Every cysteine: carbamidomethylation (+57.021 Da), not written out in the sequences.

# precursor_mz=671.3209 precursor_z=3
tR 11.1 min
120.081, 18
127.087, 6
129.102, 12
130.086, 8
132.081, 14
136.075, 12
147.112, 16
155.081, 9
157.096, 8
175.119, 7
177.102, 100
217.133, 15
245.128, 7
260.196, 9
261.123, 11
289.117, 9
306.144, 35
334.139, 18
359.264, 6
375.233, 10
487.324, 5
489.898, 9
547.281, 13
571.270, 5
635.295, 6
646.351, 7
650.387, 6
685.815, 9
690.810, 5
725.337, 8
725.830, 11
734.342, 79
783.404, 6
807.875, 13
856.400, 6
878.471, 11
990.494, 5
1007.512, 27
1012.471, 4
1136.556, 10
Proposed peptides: {"VGSGPFPTEQNDHVGDSLR": "very strong"}
Modified residues: none | Formula: C85H130N26O31 | Theoretical neutral mass: 2010.9395 Da | Mass error: +0.7 ppm | Share of listed intensity explained: 38% | Cleavages seen: 12 of 18 | Protein's organism: Dictyostelium discoideum | Observed mass: 2010.941 Da
Peak assignments:
120.081, 18 immonium F
127.087, 6 unassigned
129.102, 12 a2
130.086, 8 unassigned
132.081, 14 unassigned
136.075, 12 unassigned
147.112, 16 unassigned
155.081, 9 unassigned
157.096, 8 b2
175.119, 7 y1
177.102, 100 unassigned
217.133, 15 unassigned
245.128, 7 unassigned
260.196, 9 unassigned
261.123, 11 unassigned
289.117, 9 unassigned
306.144, 35 unassigned
334.139, 18 unassigned
359.264, 6 unassigned
375.233, 10 y3
487.324, 5 unassigned
489.898, 9 unassigned
547.281, 13 y5
571.270, 5 unassigned
635.295, 6 y11^2
646.351, 7 y6
650.387, 6 unassigned
685.815, 9 y12^2
690.810, 5 unassigned
725.337, 8 y13-18^2
725.830, 11 y13-17^2
734.342, 79 y13^2
783.404, 6 y7
807.875, 13 y14^2
856.400, 6 y15^2
878.471, 11 unassigned
990.494, 5 unassigned
1007.512, 27 unassigned
1012.471, 4 y9
1136.556, 10 unassigned

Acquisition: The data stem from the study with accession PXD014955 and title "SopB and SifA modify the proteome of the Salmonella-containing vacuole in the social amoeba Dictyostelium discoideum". Organisms in this study: Dictyostelium discoideum and Salmonella enterica subsp. enterica serovar Typhimurium str. 14028S. Proteins were cut into peptides with trypsin. The peptide ions were fragmented by HCD; the mass spectrometer was Q Exactive.